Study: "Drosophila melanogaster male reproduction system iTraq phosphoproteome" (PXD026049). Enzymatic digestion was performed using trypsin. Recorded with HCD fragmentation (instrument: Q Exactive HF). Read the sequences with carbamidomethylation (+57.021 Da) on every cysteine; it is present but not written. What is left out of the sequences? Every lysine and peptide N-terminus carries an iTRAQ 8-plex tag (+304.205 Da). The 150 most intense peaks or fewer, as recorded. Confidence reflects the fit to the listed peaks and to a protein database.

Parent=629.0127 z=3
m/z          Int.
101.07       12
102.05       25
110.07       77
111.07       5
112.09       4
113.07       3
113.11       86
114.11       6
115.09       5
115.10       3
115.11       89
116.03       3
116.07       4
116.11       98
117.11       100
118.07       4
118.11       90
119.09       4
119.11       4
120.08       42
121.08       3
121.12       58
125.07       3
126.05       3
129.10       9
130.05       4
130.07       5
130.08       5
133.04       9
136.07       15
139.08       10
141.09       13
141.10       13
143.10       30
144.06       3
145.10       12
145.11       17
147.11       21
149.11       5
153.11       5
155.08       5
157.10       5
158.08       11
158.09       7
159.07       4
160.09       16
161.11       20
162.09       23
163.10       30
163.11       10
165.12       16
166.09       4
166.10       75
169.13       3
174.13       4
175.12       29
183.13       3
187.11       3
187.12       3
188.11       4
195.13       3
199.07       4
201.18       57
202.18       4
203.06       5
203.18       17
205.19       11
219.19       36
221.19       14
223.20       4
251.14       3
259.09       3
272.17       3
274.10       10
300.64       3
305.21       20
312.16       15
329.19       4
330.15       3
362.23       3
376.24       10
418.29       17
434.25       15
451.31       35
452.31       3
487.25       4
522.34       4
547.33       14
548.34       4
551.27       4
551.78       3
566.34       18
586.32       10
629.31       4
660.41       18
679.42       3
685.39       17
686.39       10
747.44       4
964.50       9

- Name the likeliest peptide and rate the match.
  #1 ILESGCHVVVGTPGR (0.98)

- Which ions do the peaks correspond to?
  m/z 175.12: y1
m/z 329.19: y3
m/z 487.25: y5
m/z 586.32: y6
m/z 685.39: y7
m/z 418.29: b1
m/z 660.41: b3
m/z 747.44: b4
m/z 964.50: b6
m/z 551.27: b7^2
m/z 158.09: y1-NH3
m/z 312.16: y3-NH3
m/z 102.05: E immonium
m/z 110.07: H immonium
m/z 112.09: R-NH3 immonium
m/z 133.04: C(cam) immonium
m/z 305.21: cleaved tag
m/z 113.11: reporter ion
m/z 114.11: reporter ion
m/z 115.11: reporter ion
m/z 116.11: reporter ion
m/z 117.11: reporter ion
m/z 118.11: reporter ion
m/z 119.11: reporter ion
m/z 121.12: reporter ion
m/z 111.07: H immonium+i
m/z 551.78: b7^2+i
m/z 686.39: y7+i

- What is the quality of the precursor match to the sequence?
  Calculated m/z: 629.0138; error: -1.7 ppm.

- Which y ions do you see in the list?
  y1, y3, y5, y6 and y7.